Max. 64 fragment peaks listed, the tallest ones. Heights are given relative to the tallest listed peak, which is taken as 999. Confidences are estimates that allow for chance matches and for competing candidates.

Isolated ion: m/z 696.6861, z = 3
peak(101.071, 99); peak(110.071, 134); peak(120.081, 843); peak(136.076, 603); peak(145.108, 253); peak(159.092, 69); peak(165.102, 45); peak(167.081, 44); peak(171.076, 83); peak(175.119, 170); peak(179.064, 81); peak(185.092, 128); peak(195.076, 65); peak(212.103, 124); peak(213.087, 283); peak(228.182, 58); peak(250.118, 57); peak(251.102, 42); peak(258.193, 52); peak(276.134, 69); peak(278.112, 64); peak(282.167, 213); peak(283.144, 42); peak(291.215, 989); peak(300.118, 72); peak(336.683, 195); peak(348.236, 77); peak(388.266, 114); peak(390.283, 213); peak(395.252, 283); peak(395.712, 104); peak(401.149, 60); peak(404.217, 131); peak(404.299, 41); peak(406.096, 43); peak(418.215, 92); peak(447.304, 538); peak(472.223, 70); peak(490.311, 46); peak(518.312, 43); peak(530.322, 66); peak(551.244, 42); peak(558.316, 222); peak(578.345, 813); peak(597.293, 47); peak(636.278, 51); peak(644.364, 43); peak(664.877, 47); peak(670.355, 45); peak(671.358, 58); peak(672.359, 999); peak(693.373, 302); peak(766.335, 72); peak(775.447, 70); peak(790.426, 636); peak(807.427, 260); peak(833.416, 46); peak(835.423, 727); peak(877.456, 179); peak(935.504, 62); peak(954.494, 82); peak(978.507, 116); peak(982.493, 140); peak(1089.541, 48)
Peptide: (itraq4)-HLYNYFQTSPDMGVK(itraq4)
Chance of being right: 0.99
PTMs: an iTRAQ 4-plex tag on the N-terminus and an iTRAQ 4-plex tag on K15
Chemical formula: C90[13C]6H142N22[15N]2O26S
Cleavages seen: 14 of 14
Protein: Predicted gene, 61592 (Gm61592, A0ABA7IW14)
Protein positions: 387-401
Residues whose order the peaks leave open: none
Ion assignments: 101.071 = imm. Q | 110.071 = imm. H | 120.081 = imm. F | 136.076 = imm. Y | 145.108 = whole tag | 167.081 = int. SP-H2O | 185.092 = int. SP | 213.087 = int. PD | 250.118 = int. YN-CO | 276.134 = int. FQ | 278.112 = int. YN | 282.167 = b1 | 291.215 = y1 | 300.118 = int. SPD | 336.683 = b4^2+ | 390.283 = y2 | 395.252 = b2 | 395.712 = y6^2+ | 401.149 = int. PDMG | 418.215 = b5^2+ | 447.304 = y3 | 530.322 = a3 | 558.316 = b3 | 578.345 = y4 | 597.293 = b8-H2O^2+ | 644.364 = a4 | 672.359 = b4 | 693.373 = y5 | 790.426 = y6 | 807.427 = a5 | 835.423 = b5 | 877.456 = y7 | 954.494 = a6 | 978.507 = y8 | 982.493 = b6 | 1089.541 = y9-NH3

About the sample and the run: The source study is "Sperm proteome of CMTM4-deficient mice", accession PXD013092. The sample material stems from Mus musculus. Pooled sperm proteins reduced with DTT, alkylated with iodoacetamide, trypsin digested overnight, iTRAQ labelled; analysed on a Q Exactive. The digestion used trypsin. Acquisition instrument: Q Exactive.